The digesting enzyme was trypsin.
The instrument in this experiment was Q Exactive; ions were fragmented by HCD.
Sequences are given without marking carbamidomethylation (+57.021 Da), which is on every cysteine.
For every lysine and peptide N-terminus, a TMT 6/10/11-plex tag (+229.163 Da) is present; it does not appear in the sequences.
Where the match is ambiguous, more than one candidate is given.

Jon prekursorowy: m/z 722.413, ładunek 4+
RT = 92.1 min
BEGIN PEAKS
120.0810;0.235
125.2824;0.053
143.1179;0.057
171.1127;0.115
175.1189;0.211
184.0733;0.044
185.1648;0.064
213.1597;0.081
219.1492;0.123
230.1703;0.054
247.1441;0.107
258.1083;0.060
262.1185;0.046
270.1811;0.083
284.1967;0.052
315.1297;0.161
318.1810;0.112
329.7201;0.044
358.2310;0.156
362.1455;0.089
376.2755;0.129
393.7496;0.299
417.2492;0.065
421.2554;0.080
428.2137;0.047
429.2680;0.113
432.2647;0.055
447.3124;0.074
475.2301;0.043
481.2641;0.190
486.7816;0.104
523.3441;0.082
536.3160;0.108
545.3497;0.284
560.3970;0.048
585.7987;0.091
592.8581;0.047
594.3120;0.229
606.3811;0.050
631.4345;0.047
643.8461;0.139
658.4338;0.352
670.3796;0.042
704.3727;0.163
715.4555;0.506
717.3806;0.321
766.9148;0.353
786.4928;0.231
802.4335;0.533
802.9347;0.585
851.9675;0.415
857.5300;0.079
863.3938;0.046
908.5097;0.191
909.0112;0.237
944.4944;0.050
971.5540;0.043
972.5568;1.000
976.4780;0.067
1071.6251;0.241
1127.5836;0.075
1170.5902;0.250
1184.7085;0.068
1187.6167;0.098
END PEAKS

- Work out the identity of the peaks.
  y1 +R at 175.1189; y3 +FV at 421.2554; y6 +PGE at 704.3727; y8^2 +TR at 481.2641; y10 +PE at 1187.6167; y10^2 at 594.3120; y11^2 +V at 643.8461; y12^2 +F at 717.3806; y13^2 +V at 766.9148; y14^2 +A at 802.4335; y15^2 +V at 851.9675; y16^2 +L at 908.5097; b2 +TT at 432.2647; b3 +L at 545.3497; b4 +L at 658.4338; b5 +G at 715.4555; b6 +A at 786.4928; b7 +A at 857.5300; b8 +D at 972.5568; b9 +V at 1071.6251; b10 +L at 1184.7085; y8-NH3 at 944.4944; y10-NH3 at 1170.5902; y10-NH3^2 at 585.7987; internal-LG-CO at 143.1179; internal-LG at 171.1127; internal-VL-CO at 185.1648; internal-VL at 213.1597; internal-VF-CO at 219.1492; internal-VF at 247.1441; internal-AAD at 258.1083; internal-VAV at 270.1811; internal-LLG at 284.1967; internal-GAAD at 315.1297; internal-AVF at 318.1810; internal-VAVF at 417.2492; F immonium at 120.0810; cleaved tag at 230.1703; y14^2+i at 802.9347; y16^2+i at 909.0112

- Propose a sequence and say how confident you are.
  TTLLGAADVLVAVFVPETRPGEFVR 99%